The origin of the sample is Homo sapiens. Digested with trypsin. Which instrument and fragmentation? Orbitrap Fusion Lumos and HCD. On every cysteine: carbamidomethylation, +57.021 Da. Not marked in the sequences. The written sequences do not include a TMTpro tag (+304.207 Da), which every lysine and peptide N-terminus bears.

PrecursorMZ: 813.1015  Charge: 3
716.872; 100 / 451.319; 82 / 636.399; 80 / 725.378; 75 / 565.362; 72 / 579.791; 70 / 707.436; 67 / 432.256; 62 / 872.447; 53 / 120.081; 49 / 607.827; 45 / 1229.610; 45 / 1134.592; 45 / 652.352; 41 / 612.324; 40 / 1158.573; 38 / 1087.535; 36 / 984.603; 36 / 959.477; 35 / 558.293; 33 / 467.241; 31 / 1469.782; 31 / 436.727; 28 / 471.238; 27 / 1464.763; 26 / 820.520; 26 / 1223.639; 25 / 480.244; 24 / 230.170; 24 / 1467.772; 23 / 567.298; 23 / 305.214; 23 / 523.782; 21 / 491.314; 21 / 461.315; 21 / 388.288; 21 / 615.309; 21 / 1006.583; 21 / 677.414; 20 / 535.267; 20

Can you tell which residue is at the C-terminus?
Lysine (K).

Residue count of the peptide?
It has 18 residues.

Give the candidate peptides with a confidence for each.
AAYDFSQAATTGELAANK, 0.99

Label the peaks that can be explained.
120.081: Imm-F; 305.214: whole tag; 451.319: y1; 565.362: y2; 636.399: y3; 707.436: y4; 725.378: b4; 820.520: y5; 872.447: b5; 959.477: b6; 1006.583: y7; 1087.535: b7; 1158.573: b8; 1229.610: b9

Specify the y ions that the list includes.
y1, y2, y3, y4, y5 and y7.

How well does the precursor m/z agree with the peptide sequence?
Error in ppm: +1.8 (calculated m/z 813.1000).